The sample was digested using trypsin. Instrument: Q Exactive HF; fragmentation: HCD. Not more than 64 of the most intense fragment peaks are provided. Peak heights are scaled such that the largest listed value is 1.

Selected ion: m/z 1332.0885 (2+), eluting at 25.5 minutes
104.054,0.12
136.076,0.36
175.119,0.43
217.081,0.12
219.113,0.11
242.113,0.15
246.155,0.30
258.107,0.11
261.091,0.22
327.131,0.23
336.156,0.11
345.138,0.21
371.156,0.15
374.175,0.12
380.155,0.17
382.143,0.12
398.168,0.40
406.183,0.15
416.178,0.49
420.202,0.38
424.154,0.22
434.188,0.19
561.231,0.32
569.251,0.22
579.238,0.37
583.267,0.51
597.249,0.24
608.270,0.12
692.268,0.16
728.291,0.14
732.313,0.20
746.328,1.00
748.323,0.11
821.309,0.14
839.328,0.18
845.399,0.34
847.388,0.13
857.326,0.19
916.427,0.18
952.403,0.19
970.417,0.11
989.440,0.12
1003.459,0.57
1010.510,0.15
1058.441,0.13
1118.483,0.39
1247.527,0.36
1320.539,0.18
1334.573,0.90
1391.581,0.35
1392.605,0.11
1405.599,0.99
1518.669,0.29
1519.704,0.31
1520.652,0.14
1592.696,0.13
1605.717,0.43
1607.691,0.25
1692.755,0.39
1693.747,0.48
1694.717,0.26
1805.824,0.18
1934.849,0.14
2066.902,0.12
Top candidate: SSSTAYM[Oxidation]GLSNLTSEDSAVYYC[Propionamide]AR
Est. probability: 90%
PTMs: oxidation on M7 and propionamide on C22; Formula: C111H171N29O43S2; Theoretical neutral mass: 2662.1527 Da; Error: +3.7 ppm; Intensity explained: 48%; Bond coverage: 13 of 23; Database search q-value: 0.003; Residues whose order the peaks leave open: S1-A5, M7-T13
Ions assigned: imm. M = 104.05; imm. Y = 136.08; y1+ = 175.12; internal SE = 217.08; y2+ = 246.16; internal YY = 327.13; internal TAY = 336.16; b4-H2O+ = 345.14; internal AYM[Oxidation] = 382.14; b5-H2O+ = 416.18; y3+ = 420.20; b5+ = 434.19; a6+ = 569.25; b6-H2O+ = 579.24; y4+ = 583.27; b6+ = 597.25; y5+ = 746.33; y6+ = 845.40; y7+ = 916.43; y8+ = 1003.46; y9+ = 1118.48; y10+ = 1247.53; y11+ = 1334.57; y18+ = 2066.90